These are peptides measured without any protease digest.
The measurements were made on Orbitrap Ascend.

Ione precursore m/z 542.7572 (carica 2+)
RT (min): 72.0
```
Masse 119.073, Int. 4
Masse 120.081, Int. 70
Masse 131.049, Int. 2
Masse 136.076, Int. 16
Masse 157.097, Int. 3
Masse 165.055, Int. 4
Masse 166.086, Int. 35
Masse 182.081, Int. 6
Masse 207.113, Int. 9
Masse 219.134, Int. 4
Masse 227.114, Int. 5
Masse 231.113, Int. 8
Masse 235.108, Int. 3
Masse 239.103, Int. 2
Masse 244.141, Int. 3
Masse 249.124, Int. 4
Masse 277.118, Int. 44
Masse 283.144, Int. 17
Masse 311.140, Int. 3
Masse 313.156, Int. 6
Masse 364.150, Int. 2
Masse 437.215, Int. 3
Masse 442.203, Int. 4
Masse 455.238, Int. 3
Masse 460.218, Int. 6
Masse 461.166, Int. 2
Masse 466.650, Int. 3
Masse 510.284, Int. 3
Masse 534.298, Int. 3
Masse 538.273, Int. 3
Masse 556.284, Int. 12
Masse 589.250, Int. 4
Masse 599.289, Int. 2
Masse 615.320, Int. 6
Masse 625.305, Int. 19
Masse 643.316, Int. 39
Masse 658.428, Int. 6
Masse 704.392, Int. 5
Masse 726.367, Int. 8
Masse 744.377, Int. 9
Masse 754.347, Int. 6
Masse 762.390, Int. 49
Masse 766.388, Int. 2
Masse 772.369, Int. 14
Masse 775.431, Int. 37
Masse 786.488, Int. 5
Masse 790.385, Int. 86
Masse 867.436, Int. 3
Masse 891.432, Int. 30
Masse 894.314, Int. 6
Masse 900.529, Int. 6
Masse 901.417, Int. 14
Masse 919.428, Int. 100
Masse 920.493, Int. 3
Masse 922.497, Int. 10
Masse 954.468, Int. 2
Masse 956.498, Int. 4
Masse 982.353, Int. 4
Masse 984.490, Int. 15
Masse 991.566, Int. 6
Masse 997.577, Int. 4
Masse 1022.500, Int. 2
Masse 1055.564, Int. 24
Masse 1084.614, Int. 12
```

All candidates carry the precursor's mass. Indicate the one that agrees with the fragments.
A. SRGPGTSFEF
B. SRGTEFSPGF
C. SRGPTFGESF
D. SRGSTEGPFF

A fits best. Matched b and y ions stand at 8 for A, 4 for B, 4 for C and 6 for D.

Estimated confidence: 99%
Annotation: 120.081 -> imm. F, 166.086 -> y1+, 207.113 -> internal SF-CO, 227.114 -> b2-NH3+, 235.108 -> internal SF, 244.141 -> b2+, 277.118 -> y2-H2O+, 313.156 -> b7-H2O++, 364.150 -> internal SFE, 455.238 -> b5+, 460.218 -> b9++, 538.273 -> b6-H2O+, 556.284 -> b6+, 615.320 -> a7+, 625.305 -> b7-H2O+, 643.316 -> b7+, 762.390 -> a8+, 772.369 -> b8-H2O+, 790.385 -> b8+, 891.432 -> a9+, 901.417 -> b9-H2O+, 919.428 -> b9+
Likely interfering peptide: YFAERVTSL, charge 2, m/z 543.29; its peaks: 219.134 -> y2+, 311.140 -> b2+, 704.392 -> y6+, 766.388 -> b6+, 775.431 -> y7+, 867.436 -> b7+, 922.497 -> y8+, 954.468 -> b8+